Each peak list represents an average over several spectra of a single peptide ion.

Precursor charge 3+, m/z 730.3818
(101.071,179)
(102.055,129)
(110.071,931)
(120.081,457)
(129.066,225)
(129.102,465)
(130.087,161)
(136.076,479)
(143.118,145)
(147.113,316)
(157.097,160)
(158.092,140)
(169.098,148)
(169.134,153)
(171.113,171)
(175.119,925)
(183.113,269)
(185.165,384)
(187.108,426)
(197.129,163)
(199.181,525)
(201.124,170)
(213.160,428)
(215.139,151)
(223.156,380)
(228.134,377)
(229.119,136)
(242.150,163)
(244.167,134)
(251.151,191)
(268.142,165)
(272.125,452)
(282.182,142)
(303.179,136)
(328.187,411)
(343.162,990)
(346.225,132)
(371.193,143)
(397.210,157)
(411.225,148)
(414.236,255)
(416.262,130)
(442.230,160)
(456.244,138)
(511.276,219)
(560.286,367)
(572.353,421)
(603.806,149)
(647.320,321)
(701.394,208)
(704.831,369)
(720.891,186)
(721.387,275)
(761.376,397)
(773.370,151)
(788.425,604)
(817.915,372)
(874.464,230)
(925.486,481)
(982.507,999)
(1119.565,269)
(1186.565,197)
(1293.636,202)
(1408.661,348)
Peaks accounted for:
  175.12 y1
  303.18 y2
  416.26 y3
  572.35 y5
  701.39 y6
  788.43 y7
  925.49 y8
  982.51 y9
  1119.57 y10
  560.29 y10(2+)
  603.81 y11(2+)
  1293.64 y12
  647.32 y12(2+)
  1408.66 y13
  704.83 y13(2+)
  761.38 y14(2+)
  817.92 y15(2+)
  874.46 y16(2+)
  129.07 b2
  228.13 b3
  343.16 b4
  442.23 b5
  158.09 y1-NH3
  101.07 a2
  414.24 a5
  129.10 internal GV-CO
  157.10 internal GV
  185.17 internal VL-CO
  201.12 internal ID-CO
  213.16 internal VL
  229.12 internal ID
  242.15 internal LQ
  272.13 internal GVD
  328.19 internal DVL
  371.19 internal GVDV
  102.06 imm(E)
  110.07 imm(H)
Match: AGVDVLLIDSSHGHSEGVLQR
Probability: 0.99
Mods: none; Protein match: Inosine-5'-monophosphate dehydrogenase (guaB, P0ADG7); Protein's organism: Escherichia coli

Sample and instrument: Sample organism: Escherichia coli. The data were collected using HCD fragmentation.